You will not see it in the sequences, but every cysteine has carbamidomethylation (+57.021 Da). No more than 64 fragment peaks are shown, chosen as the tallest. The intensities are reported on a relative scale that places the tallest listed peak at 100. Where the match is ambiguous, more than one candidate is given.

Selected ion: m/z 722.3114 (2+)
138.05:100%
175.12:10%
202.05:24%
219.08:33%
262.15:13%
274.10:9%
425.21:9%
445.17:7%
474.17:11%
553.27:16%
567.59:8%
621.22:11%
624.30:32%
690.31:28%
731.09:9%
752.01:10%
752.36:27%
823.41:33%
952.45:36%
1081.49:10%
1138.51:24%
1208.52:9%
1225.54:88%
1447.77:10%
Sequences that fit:
1. AM[+15.9949]SGEEAQAQYSR - almost certain
PTMs: oxidation on M2
Explained intensity: 69%
Species: Caenorhabditis elegans
Order not shown by the fragments: A1-M2
Peak labels: 175.12 [y1] | 219.08 [b2] | 262.15 [y2] | 425.21 [y3] | 474.17 [b5-H2O] | 553.27 [y4] | 621.22 [b6] | 624.30 [y5] | 690.31 [parent-CH4SO(2+)] | 752.36 [y6] | 823.41 [y7] | 952.45 [y8] | 1081.49 [y9] | 1138.51 [y10] | 1208.52 [y11-NH3] | 1225.54 [y11]

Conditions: Derived from Caenorhabditis elegans. Sample conditions: material: embryos; treatment: heat stress (26 °C); extract: GFP-Trap immunoprecipitation. enzyme=trypsin. Instrument: Orbitrap Exploris 480, HCD.